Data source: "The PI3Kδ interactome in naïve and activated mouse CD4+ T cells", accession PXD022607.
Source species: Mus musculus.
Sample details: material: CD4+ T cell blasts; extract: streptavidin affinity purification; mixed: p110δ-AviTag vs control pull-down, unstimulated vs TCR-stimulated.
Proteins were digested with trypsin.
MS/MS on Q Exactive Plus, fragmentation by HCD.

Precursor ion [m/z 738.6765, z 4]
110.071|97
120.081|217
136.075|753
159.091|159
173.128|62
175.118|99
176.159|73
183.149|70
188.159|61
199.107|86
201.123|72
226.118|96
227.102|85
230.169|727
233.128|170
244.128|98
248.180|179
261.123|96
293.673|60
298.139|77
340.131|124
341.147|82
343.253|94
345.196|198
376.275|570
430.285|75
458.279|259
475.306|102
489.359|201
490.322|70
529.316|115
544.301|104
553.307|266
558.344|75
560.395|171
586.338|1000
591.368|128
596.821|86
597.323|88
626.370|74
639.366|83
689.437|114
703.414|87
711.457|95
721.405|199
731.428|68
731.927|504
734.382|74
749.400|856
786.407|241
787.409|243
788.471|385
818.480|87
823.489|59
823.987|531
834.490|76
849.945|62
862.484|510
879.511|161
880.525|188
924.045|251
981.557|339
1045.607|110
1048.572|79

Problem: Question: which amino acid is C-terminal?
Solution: Lysine (K).

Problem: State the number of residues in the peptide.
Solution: Peptide length = 20 residues.

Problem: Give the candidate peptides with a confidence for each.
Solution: DIQYLK[+229.1629]DSLALGK[+229.1629]TEEEALK[+229.1629], probability 99%

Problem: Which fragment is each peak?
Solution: imm Y 136.075, cleaved tag 230.169, y1 376.275, y11++ 823.987, y9++ 731.927, y10++ 788.471, y14++ 981.557, b7++ 553.307, y13++ 924.045, y2 489.359, y12++ 880.525, y3 560.395, y4 689.437, b7-H2O++ 544.301, b8++ M+1 597.323, y5 818.480, y8++ 703.414, b8++ 596.821, y7 1048.572, a2 201.123

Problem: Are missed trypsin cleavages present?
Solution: 2 in total, after K6 and K13.

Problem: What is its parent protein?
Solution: Phosphatidylinositol 4,5-bisphosphate 3-kinase catalytic subunit delta isoform (Pik3cd, O35904), residues 993 to 1012 (other genes whose proteins hold it: 1).

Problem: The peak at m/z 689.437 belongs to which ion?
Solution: At m/z 689.437: y4, corresponding to the last 4 residues (EALK), charge 1+.

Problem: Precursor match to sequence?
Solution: The theoretical value, m/z 738.6782, yields a relative error of -2.2 ppm.